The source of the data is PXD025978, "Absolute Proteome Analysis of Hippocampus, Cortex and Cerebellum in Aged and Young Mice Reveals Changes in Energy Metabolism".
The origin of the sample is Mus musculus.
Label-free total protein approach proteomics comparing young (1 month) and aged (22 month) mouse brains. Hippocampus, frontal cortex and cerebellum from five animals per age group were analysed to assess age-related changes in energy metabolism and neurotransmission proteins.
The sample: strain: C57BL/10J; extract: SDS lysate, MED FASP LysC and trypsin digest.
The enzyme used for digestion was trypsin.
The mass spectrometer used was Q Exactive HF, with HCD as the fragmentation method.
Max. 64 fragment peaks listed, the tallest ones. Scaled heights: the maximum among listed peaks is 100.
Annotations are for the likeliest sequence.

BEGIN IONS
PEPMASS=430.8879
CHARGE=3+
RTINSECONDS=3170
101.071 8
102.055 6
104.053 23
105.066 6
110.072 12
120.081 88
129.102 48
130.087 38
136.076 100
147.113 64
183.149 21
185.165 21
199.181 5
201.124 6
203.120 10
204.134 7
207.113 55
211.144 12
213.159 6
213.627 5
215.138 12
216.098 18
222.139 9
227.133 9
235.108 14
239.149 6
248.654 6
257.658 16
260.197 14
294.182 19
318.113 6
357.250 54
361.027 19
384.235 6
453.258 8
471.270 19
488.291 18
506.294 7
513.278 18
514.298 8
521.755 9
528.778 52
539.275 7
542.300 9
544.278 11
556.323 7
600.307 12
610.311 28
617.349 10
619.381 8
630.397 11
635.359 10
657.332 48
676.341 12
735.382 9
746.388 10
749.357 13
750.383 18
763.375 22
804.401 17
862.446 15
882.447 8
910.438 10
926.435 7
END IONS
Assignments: 147.113: y1 +K, 294.182: y2 +F, 544.278: y4 +SY, 528.778: y9^2+, 610.311: y10^2+ +Y, 235.108: b2 +AY, 129.102: y1-H2O, 130.087: y1-NH3, 207.113: a2, 120.081: immonium F, 136.076: immonium Y
Hits:
#1 AYARIGN(deam)SYFK: 95%
Modifications: deamidation on N7
Matched intensity: 43%
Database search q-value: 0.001
Precursor neutral mass: 1289.642 Da
Stretches of unproven order: A3-N7, S8-Y9